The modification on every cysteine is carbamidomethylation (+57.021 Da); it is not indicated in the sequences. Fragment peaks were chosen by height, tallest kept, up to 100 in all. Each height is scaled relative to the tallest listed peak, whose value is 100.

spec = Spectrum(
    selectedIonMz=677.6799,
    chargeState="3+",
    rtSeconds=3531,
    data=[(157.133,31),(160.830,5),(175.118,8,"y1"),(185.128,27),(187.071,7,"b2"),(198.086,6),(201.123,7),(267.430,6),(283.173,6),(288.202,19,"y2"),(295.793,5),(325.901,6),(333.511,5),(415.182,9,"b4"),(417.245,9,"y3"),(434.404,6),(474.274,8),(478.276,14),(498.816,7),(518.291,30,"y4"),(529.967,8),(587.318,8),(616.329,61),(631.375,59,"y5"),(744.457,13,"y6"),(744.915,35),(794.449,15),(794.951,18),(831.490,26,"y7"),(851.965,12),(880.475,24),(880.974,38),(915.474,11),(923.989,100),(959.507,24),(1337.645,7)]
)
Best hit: GEVEQAQDTELSILTEIR (0.99)
Chemical formula: C85H143N23O34
Theoretical neutral mass: 2030.0168 Da
Backbone bonds with an ion: 9 of 17
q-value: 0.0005
Protein match: Large-conductance mechanosensitive channel (mscL, I7G7T0)
Location: 103-120
Species: Mycolicibacterium smegmatis
Observed mass: 2030.018 Da
Residues the ladder does not order: G1-E2, V3-E4, Q5-L11

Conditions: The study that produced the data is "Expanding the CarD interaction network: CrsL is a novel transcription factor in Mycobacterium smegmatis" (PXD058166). The sample originates from Mycolicibacterium smegmatis. The sample: material: cells; genotype: CarD-FLAG; treatment: anhydrotetracycline induction; dose: 1 ng/mL anhydrotetracycline; time: stationary phase (24 h); medium: Middlebrook 7H9 with 0.2% glycerol and 0.05% Tween 80; extract: anti-FLAG immunoprecipitation eluate. Digestion: trypsin. Run on Orbitrap Fusion Lumos, fragmented with HCD.